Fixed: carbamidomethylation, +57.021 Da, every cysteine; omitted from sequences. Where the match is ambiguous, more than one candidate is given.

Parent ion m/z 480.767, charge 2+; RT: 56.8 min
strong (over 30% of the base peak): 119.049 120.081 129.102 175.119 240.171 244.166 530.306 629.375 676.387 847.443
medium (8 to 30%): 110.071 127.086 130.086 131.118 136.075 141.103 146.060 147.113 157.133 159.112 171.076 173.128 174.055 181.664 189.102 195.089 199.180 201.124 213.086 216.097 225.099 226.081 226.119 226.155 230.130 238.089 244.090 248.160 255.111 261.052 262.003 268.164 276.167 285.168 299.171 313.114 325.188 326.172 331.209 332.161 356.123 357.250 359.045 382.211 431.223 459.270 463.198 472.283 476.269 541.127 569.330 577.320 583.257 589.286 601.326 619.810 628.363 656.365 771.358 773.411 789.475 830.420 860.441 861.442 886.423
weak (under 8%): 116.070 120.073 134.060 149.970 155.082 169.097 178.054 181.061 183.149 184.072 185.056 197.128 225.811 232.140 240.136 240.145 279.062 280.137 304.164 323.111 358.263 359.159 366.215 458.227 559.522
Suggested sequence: IW(+31.99)VAQVGR
Match confidence: fairly high
PTMs: dioxidation on W2; Formula: C43H69N13O12; Share of listed intensity explained: 19%; Cleavages seen: 7 of 7; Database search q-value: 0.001; Protein's organism: Mycobacterium tuberculosis; Neutral mass: 959.519 Da
Fragment matches:
ion	m/z
y1	175.119
y2	232.140
a2	304.164
y3	331.209
b2	332.161
b3	431.223
y4	459.270
y5	530.306
y6	629.375
y7-17	830.420
y7	847.443

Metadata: The sample was sourced from Mycobacterium tuberculosis H37Rv. Cleaved with trypsin. Instrument of acquisition: Orbitrap Eclipse.